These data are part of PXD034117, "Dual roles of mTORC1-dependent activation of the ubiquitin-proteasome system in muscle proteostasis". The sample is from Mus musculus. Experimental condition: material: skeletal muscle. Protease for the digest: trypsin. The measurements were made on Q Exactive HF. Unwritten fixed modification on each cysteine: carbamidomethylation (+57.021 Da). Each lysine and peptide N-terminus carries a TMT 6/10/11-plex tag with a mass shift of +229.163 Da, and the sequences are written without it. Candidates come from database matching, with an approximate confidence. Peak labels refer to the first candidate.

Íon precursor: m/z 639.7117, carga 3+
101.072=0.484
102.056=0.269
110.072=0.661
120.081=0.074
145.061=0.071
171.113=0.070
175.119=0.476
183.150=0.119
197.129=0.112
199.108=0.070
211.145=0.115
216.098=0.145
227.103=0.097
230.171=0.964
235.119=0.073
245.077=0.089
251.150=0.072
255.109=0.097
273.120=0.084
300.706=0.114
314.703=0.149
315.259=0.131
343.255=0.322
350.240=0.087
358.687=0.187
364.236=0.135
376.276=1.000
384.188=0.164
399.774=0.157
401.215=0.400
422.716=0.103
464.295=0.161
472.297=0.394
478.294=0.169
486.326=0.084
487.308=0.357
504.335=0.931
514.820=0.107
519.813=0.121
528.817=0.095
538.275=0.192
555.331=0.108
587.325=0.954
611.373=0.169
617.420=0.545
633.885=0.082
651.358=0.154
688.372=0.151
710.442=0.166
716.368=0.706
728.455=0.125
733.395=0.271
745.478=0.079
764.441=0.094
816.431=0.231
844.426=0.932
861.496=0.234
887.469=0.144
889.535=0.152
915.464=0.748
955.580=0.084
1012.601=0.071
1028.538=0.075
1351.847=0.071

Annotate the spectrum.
[(175.119, "y1 +R"), (401.215, "y3 +PE"), (538.275, "y4 +H"), (651.358, "y5 +L"), (764.441, "y6 +L"), (861.496, "y7 +P"), (343.255, "b1 +L"), (314.703, "b3^2 +RE"), (364.236, "b4^2 +V"), (955.580, "b6 +VE"), (478.294, "b6^2"), (528.817, "b7^2 +T"), (633.885, "b9^2 +PL"), (384.188, "y3-NH3"), (611.373, "b3-NH3"), (710.442, "b4-NH3"), (519.813, "b7-H2O^2"), (315.259, "a1"), (102.056, "imm E"), (110.072, "imm H"), (230.171, "cleaved tag")]

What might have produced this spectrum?
LREVVETPLLHPER
Est. probability: 95%
Alternatives: none
Another precursor seems to contribute: IEDEQALGSQLQK, 3+, precursor 639.70. Ions: y1 376.276, b2 472.297, y2 504.335, b3 587.325, y3 617.420, b4 716.368, y4 745.478, b5 844.426, y6 889.535, b6 915.464